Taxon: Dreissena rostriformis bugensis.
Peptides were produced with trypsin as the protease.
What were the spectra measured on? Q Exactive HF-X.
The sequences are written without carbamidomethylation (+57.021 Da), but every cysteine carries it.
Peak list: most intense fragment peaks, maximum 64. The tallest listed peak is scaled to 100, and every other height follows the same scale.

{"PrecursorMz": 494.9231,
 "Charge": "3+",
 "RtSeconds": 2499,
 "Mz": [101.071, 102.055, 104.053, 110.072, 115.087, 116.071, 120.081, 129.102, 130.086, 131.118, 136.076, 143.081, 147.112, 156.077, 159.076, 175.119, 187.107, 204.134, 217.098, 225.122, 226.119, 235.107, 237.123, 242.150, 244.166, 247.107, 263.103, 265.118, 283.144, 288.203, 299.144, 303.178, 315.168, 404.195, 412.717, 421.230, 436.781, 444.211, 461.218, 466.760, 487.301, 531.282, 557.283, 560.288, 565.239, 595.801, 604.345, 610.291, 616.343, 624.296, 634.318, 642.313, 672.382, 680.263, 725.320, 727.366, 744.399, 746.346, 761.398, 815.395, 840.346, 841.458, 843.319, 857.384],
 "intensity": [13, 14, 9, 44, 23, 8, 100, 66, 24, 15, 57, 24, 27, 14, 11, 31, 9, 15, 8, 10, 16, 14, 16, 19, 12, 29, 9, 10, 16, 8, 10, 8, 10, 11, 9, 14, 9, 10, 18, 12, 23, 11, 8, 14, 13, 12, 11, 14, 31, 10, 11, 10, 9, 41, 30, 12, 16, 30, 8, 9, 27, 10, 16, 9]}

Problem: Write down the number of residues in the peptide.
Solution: Peptide length = 13 residues.

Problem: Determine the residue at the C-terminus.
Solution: Arginine (R)

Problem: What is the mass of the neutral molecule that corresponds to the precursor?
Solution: 1481.747 Da [(m/z − 1.00728) × 3].

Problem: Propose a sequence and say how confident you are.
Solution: GEKEPTPQEAIQR, 99%

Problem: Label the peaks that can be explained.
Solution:
- immonium Q, 101.071
- immonium E, 102.055
- a2+, 159.076
- y1+, 175.119
- y2+, 303.178
- b3+, 315.168
- y7-NH3++, 412.717
- y7++, 421.230
- b4+, 444.211
- y4+, 487.301
- y5+, 616.343
- b6-H2O+, 624.296
- b6+, 642.313
- y6+, 744.399
- y7+, 841.458

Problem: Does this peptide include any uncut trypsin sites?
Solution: No cut occurred after K3, so the count is 1.

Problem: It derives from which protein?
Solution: Uncharacterized protein (DPMN_174094, A0A9D4E2U0, Dreissena polymorpha), residues 18 to 30.

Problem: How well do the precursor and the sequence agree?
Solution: The calculated value is m/z 494.9231, and the resulting error is 0.0 ppm.